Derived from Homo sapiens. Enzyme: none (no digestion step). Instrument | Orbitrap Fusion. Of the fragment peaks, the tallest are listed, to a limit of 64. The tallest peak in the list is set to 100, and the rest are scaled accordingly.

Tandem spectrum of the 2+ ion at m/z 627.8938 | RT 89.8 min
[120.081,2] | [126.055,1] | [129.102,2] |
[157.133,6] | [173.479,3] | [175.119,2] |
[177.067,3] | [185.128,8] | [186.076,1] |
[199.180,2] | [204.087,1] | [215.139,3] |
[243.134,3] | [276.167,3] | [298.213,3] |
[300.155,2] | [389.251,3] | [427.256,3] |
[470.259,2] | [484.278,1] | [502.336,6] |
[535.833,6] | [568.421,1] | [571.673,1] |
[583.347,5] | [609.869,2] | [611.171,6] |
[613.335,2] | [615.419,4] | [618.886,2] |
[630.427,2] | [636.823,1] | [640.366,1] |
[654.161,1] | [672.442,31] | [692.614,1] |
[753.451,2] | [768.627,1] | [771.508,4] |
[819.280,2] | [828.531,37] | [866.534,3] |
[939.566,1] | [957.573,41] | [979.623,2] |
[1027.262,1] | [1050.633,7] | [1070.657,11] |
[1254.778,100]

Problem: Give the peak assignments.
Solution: 175.119 [y1] | 276.167 [y2] | 389.251 [y3] | 502.336 [y4] | 615.419 [y5] | 672.442 [y6] | 771.508 [y7] | 828.531 [y8] | 957.573 [y9] | 1070.657 [y10] | 535.833 [y10^2] | 185.128 [b2] | 298.213 [b3] | 427.256 [b4] | 484.278 [b5] | 583.347 [b6] | 640.366 [b7] | 753.451 [b8] | 866.534 [b9] | 979.623 [b10] | 939.566 [y9-18] | 157.133 [a2] | 618.886 [p-18^2] | 1254.778 [p] | 215.139 [internal-LT] | 243.134 [internal-IE] | 300.155 [internal-IEG]

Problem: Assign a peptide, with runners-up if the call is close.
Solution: {"ALIEGVGILLTR": "secure, 99%"}

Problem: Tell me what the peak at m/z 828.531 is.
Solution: Ion: y8. m/z: 828.531. Corresponds to the last 8 residues (GVGILLTR), charge 1+.

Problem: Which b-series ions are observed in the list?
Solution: b2, b3, b4, b5, b6, b7, b8, b9 and b10.

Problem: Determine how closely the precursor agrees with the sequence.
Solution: By calculation the m/z is 627.8926, which means an error of +1.9 ppm.